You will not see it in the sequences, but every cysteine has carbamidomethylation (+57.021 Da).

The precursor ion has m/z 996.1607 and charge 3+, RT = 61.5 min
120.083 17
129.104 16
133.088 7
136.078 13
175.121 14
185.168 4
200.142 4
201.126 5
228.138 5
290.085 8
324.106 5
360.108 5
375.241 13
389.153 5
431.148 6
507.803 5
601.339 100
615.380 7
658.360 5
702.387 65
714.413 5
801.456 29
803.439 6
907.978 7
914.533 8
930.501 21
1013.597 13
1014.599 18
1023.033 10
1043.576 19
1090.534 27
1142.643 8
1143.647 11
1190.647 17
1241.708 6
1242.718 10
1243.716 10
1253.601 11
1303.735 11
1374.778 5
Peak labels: 175.121 is y1 +R; 375.241 is y3 +SI; 601.339 is y5 +PE; 702.387 is y6 +T; 801.456 is y7 +V; 930.501 is y8 +E; 1090.534 is y9 +C; 1253.601 is y10 +Y; 714.413 is b6; 914.533 is b8 +SL; 1043.576 is b9 +E; 1190.647 is b10 +F; 1303.735 is b11 +L; 1374.778 is b12 +A; 201.126 is int. SL; 290.085 is int. CE; 324.106 is int. YC; 360.108 is int. DDE; 389.153 is int. CEV; 431.148 is int. ADDE; 120.083 is immonium F; 136.078 is immonium Y
Likeliest peptide: KLTLEESLEFLADDEYCEVTPESIR, high
Modifications: only the fixed ones
Theoretical neutral mass: 2985.4165 Da
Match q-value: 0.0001
Protein's organism: Brochothrix thermosphacta
Measured neutral mass: 2985.460 Da
Order not fixed by the main ion series: K1-E6, S7-L8, D13-E15, P21-E22, S23-I24

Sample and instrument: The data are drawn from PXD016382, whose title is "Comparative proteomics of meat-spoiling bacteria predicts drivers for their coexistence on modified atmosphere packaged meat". Experimental condition: material: bacterial cells; medium: meat simulation medium; time: exponential growth phase. The proteins had been digested by trypsin. MS2 spectra: HCD, acquired on Q Exactive HF-X.